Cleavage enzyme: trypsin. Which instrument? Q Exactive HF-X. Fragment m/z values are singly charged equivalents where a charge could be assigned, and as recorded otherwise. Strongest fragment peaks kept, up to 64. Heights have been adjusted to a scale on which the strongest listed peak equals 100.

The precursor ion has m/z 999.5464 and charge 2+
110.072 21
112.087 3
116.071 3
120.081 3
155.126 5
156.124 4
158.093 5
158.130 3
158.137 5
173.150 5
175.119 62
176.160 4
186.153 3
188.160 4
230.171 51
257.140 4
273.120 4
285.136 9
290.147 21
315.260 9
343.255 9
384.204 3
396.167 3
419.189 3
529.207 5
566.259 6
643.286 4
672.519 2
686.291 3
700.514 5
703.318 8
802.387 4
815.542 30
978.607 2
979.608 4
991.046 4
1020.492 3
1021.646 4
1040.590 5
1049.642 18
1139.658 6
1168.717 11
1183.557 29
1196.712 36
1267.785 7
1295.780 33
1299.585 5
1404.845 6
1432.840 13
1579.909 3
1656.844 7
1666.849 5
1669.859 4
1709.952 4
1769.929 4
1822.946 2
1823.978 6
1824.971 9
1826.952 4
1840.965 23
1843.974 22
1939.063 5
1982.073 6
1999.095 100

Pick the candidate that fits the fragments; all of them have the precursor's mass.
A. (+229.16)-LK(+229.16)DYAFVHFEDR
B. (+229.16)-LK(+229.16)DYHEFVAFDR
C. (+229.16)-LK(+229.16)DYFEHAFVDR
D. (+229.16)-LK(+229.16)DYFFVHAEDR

A, i.e. (+229.16)-LK(+229.16)DYAFVHFEDR.

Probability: 0.99
Labelled peaks: [(110.072, "Imm-H"), (112.087, "Imm-R-NH3"), (120.081, "Imm-F"), (158.093, "y1-NH3"), (175.119, "y1"), (230.171, "cleaved tag"), (257.140, "int HF-CO"), (273.120, "y2-NH3"), (285.136, "int HF"), (290.147, "y2"), (315.260, "a1"), (343.255, "b1"), (384.204, "int FVH"), (419.189, "y3"), (529.207, "int HFED"), (566.259, "y4"), (672.519, "a2"), (686.291, "y5-NH3"), (700.514, "b2"), (703.318, "y5"), (802.387, "y6"), (815.542, "b3"), (978.607, "b4"), (1020.492, "y8"), (1021.646, "a5"), (1049.642, "b5"), (1168.717, "a6"), (1183.557, "y9"), (1196.712, "b6"), (1267.785, "a7"), (1295.780, "b7"), (1404.845, "a8"), (1432.840, "b8"), (1579.909, "b9"), (1823.978, "b11"), (1824.971, "b11 iso1")]